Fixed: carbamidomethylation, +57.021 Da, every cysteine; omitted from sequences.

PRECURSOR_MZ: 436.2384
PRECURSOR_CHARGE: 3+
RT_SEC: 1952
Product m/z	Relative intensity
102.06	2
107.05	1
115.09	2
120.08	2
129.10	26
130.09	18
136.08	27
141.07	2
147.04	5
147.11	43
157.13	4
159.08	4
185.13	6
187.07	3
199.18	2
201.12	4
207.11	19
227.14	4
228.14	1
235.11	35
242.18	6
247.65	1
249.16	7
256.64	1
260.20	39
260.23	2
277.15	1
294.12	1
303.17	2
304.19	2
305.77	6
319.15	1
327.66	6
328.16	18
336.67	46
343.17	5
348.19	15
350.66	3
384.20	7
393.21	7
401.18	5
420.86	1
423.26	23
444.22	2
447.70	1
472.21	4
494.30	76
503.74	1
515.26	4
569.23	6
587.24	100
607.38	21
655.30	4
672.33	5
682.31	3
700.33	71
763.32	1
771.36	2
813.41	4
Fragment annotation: 102.06 = immonium E; 129.10 = y1-H2O; 130.09 = y1-NH3; 136.08 = immonium Y; 147.11 = y1; 157.13 = internal IA-CO; 159.08 = a2; 185.13 = internal IA; 187.07 = b2; 207.11 = internal AY-CO; 235.11 = internal AY; 242.18 = y2-H2O; 247.65 = y4(2+); 249.16 = internal YL-CO; 260.20 = y2; 277.15 = internal YL; 294.12 = b5(2+); 304.19 = y5(2+); 343.17 = b3; 348.19 = internal IAY; 350.66 = b6(2+); 401.18 = internal RED; 423.26 = y3; 444.22 = a4; 472.21 = b4; 494.30 = y4; 515.26 = b9-H2O(2+); 569.23 = b5-H2O; 587.24 = b5; 607.38 = y5; 672.33 = a6; 682.31 = b6-H2O; 700.33 = b6; 813.41 = b7
Peptide: GEREDLIAYLK
Probability correct: 99%
Also possible: n/a
Mods: none | Chemical formula: C58H95N15O19 | Intensity explained: 82% | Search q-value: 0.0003 | Source protein: Cytochrome c (CYCS, P62894) | Residues: 90-100 | Protein's organism: Bos taurus | Measured neutral mass: 1305.693 Da | Stretches of unproven order: G1-E2

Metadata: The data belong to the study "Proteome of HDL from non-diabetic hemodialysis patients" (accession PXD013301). Source organism: Homo sapiens. Enzyme used for proteolysis: trypsin. Data acquired on Q Exactive.